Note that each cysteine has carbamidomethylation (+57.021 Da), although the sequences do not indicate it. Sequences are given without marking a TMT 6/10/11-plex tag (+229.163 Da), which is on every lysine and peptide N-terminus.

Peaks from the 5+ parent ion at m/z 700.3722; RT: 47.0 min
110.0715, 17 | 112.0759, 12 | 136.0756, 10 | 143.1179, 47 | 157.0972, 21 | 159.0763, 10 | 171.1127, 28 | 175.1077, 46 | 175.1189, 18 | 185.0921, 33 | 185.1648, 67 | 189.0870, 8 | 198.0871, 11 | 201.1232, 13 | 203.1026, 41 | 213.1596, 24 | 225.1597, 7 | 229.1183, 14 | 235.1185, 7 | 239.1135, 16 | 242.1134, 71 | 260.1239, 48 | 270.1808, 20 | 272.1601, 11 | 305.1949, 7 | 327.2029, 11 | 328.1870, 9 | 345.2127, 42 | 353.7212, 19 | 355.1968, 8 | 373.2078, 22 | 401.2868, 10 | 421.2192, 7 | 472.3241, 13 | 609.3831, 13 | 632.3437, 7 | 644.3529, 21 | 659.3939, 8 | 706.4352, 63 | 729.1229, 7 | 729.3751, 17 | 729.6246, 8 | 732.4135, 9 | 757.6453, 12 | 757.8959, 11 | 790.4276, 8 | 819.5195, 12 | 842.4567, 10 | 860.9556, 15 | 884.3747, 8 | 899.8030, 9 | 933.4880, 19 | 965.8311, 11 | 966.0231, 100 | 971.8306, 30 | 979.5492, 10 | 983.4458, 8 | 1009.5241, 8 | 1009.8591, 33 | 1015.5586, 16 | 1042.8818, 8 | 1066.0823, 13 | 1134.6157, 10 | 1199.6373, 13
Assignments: 175.1189 y1, 401.2868 y3, 472.3241 y4, 609.3831 y5, 305.1949 y5^2, 706.4352 y6, 353.7212 y6^2, 819.5195 y7, 979.5492 y8, 1199.6373 y10, 270.1808 internal-GIV, 272.1601 internal-TGI, 328.1870 internal-VLD, 110.0715 H immonium, 136.0756 Y immonium
Potential peptides:
  TTGIVLDTGDGVTHTVPIYEGYCLPHAILR	90%
Theoretical neutral mass: 3496.8227 Da
Mass error: +0.5 ppm
Bonds covered: 8 of 29
From protein: Skeletal muscle actin 1 (ActSK1, A0A0B5J9E4)
Protein positions: 149-178
Precursor neutral mass: 3496.825 Da

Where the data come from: The specimen is from Eriocheir sinensis. Proteome profiling of the androgenic gland of the Chinese mitten crab, part of a genome project that combined multiple omics to study sexual development. Androgenic gland samples from three crabs were analysed with no experimental groups. Experimental condition: material: androgenic gland. Proteolysis was carried out with trypsin. The spectra come from Q Exactive HF, and fragmentation was by HCD.